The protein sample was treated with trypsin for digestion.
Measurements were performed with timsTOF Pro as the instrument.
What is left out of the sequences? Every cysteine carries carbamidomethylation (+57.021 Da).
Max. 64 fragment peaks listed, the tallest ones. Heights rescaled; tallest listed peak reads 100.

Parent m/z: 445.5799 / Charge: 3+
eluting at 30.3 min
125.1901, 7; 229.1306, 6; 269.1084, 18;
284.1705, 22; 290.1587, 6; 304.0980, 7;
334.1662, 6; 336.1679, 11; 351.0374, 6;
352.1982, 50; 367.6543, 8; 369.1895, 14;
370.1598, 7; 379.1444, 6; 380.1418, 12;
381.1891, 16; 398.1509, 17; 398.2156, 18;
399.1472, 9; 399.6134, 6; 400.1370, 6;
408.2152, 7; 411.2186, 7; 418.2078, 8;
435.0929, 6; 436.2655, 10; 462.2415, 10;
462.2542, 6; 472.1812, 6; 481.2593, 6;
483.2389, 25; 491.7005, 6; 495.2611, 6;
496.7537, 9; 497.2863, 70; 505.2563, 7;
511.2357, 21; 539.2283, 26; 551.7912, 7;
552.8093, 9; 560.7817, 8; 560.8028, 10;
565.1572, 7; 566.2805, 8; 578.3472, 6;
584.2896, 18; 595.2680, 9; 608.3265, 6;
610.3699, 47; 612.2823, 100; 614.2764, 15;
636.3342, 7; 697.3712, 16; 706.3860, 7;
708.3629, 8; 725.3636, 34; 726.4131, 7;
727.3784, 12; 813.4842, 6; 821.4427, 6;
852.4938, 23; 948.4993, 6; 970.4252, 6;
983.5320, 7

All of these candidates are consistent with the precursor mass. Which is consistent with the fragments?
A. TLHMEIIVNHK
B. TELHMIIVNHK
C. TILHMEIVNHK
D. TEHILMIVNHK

A; TLHMEIIVNHK. Counting the matched b and y ions gives 11 for A, 6 for B, 6 for C and 5 for D.

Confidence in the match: near certain
Fragment ions: {"y2": 284.1705, "y3": 398.2156, "y4": 497.2863, "y5": 610.3699, "y7": 852.4938, "y8": 983.5320, "y9^2": 560.8028, "b3": 352.1982, "b4": 483.2389, "b5": 612.2823, "b6": 725.3636, "y3-17": 381.1891, "y9-18^2": 551.7912, "y10-18^2": 608.3265, "a5": 584.2896, "a6": 697.3712, "int(HM)": 269.1084, "int(HME-18)": 380.1418, "int(HME)": 398.1509, "int(LHME)": 511.2357}